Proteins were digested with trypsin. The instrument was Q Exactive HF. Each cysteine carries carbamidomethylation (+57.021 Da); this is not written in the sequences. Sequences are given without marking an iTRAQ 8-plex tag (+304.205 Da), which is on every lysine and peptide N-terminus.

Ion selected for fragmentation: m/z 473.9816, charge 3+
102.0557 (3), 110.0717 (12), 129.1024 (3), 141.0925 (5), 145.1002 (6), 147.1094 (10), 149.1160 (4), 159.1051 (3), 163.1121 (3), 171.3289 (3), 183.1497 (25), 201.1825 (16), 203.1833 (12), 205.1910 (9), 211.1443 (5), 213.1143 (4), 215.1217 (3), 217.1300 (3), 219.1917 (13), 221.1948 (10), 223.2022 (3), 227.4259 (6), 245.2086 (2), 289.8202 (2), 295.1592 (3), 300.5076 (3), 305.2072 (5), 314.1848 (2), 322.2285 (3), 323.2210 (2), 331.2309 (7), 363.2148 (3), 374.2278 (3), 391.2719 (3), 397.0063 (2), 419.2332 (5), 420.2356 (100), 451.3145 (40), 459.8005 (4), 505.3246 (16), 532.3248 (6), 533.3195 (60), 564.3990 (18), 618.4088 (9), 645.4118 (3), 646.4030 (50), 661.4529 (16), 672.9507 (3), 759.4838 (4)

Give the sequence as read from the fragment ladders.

A precursor at m/z 473.9816 with charge 3+ means a neutral mass of 1418.923 Da.

y series, reading in from the C-terminus, initial value water plus a proton (19.018):
y1 451.3145: +432.2967 = K(+304.21)
y2 564.3990: +113.0845 = L/I
y3 661.4529: +97.0539 = P
Interval from the last y ion to the full peptide (MH+): 758.48 = an unresolved gap

b series, reading in from the N-terminus, initial value a proton (1.007):
b1 420.2356: +419.2283 = D with the terminal +304.21
b2 533.3195: +113.0839 = L/I
b3 646.4030: +113.0835 = L/I
b4 759.4838: +113.0808 = L/I
MH+ - H2O - last b ion: 642.44 = an unresolved gap

We match the spectrum to DILLPLK, calculated mass 1418.932 Da. Telling L from I takes more than these masses.

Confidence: strong
Assignments:
* 183.1497 = internal-LP-CO
* 211.1443 = internal-LP
* 331.2309 = y3 2+
* 420.2356 = b1
* 451.3145 = y1
* 505.3246 = a2
* 533.3195 = b2
* 564.3990 = y2
* 618.4088 = a3
* 646.4030 = b3
* 661.4529 = y3
* 759.4838 = b4